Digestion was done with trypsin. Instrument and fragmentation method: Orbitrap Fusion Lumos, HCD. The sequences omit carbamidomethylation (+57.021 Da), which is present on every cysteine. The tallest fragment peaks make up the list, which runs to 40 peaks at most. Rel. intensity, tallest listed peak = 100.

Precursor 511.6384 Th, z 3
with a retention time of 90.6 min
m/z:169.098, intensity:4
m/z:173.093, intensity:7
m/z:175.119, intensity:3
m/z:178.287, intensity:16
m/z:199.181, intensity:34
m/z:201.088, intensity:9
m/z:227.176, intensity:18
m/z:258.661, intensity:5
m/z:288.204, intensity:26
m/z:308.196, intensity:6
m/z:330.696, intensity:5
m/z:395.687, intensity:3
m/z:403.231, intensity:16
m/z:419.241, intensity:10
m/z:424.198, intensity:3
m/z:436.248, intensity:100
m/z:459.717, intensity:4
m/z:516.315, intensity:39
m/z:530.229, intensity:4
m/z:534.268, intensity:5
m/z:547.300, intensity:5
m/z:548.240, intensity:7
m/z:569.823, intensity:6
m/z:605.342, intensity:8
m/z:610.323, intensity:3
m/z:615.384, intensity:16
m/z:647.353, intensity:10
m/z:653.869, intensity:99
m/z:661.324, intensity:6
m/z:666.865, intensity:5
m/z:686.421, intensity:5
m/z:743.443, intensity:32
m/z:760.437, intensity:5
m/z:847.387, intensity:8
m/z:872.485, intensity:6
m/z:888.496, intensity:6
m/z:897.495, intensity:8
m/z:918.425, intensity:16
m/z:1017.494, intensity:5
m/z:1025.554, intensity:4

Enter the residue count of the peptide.
13 residues.

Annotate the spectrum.
175.119 y1
199.181 a2
227.176 b2
419.241 y3
436.248 y11^3+
534.268 y4
547.300 int. PALQH
569.823 y9^2+
605.342 y10^2+
647.353 y5
653.869 y11^2+
760.437 y6
897.495 y7
1025.554 y8

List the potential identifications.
{"LLPALQHLLDFPR": "99%"}